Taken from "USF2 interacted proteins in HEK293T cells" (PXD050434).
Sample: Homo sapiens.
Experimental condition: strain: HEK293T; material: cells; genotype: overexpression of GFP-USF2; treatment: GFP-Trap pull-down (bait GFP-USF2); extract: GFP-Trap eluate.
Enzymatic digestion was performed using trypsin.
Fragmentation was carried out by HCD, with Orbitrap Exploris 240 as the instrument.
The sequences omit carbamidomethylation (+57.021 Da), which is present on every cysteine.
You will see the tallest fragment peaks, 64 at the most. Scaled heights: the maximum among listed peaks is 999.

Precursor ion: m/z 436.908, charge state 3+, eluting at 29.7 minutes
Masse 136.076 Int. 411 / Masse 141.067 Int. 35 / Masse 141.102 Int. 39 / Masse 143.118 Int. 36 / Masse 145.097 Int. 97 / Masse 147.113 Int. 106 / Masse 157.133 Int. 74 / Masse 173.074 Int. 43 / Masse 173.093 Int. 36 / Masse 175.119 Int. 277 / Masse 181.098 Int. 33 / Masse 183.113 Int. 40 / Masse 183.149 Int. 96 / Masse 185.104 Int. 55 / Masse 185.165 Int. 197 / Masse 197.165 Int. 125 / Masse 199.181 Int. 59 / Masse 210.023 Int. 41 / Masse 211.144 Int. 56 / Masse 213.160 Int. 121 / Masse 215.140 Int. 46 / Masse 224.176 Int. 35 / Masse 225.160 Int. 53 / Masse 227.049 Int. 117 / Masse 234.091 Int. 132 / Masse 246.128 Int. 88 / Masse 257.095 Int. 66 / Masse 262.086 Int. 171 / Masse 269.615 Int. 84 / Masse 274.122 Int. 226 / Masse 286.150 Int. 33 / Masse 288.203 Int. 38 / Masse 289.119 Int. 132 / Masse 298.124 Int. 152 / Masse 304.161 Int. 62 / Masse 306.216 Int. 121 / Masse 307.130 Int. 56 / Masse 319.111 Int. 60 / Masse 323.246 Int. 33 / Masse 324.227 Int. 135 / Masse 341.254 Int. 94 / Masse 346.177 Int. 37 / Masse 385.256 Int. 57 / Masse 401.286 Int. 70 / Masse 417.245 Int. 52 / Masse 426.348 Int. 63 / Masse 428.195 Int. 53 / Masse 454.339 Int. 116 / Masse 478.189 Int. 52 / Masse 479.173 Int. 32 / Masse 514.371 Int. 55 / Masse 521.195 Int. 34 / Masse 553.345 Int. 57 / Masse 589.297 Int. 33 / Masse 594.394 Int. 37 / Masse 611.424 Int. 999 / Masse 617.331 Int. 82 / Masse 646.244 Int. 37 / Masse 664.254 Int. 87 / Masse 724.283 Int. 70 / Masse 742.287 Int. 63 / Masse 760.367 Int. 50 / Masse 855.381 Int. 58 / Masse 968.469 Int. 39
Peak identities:
175.119  y1 +R
304.161  y2 +E
611.424  b5
306.216  b5^2
286.150  y2-18
594.394  b5-17
199.181  a2
385.256  KQK internal
Leading candidate: ILKQKCFSER
Confidence: 75%
Alternative assignments: none close
Neutral mass: 1307.702 Da